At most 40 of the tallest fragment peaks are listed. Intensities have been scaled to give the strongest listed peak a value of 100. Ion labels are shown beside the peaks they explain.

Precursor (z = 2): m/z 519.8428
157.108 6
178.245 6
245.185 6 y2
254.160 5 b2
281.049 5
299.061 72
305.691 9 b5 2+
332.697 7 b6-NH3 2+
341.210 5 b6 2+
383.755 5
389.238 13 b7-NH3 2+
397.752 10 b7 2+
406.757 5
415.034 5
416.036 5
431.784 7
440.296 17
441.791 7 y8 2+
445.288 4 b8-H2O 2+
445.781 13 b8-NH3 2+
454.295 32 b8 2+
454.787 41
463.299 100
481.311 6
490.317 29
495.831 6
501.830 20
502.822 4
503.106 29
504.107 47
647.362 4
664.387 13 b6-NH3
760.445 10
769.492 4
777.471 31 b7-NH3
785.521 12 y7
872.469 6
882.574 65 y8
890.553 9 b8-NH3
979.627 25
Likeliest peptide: RPSLRALLL
Probability: 0.99
PTMs: none; Monoisotopic mass: 1037.6709 Da; Error: +0.1 ppm; Bond coverage: 6 of 8; Protein: Insulin-like growth factor-binding protein 7 (IGFBP7, Q16270); Organism: Homo sapiens

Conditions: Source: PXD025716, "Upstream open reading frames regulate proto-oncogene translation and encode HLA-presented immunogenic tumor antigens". In terms of species, the sample is from Homo sapiens. Conditions of this sample: material: CD34-enriched hematopoietic progenitor cells from mobilized blood; clinical group: benign (no hematological malignancy); extract: HLA class I peptides (W6/32 immunoaffinity); method: nano-LC-MS/MS, Orbitrap Fusion Lumos, CID, positive. The spectra come from peptides that were not subjected to protease digestion. Fragmented by CID.